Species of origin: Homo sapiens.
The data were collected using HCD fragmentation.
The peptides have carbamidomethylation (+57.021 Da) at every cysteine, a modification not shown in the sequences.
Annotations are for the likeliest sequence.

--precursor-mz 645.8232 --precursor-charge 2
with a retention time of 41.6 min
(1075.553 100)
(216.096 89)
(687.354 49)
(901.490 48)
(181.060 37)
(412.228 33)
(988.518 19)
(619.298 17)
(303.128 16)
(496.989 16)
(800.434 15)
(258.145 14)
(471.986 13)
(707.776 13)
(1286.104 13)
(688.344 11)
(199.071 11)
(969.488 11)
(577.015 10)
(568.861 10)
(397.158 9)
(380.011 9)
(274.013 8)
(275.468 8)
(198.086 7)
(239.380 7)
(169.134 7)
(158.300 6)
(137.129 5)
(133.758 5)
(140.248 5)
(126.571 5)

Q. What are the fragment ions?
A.
- b2-18, 198.086
- b2-17, 199.071
- b2, 216.096
- y2-17, 258.145
- b3, 303.128
- y3, 412.228
- y5, 687.354
- y6, 800.434
- y7, 901.490
- y8, 988.518
- y9, 1075.553

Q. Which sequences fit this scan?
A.
#1 SQSSTLFQHQK - secure

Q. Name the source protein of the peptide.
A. Zinc finger protein 22 (ZNF22, P17026), residues 65 to 75.

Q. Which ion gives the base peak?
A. m/z 1075.553, ion y9, the last 9 residues (SSTLFQHQK), charge 1+.

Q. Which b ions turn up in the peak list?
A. b2 and b3.

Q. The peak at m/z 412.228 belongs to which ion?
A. You are looking at y3 at m/z 412.228, which corresponds to the last 3 residues (HQK), charge 1+.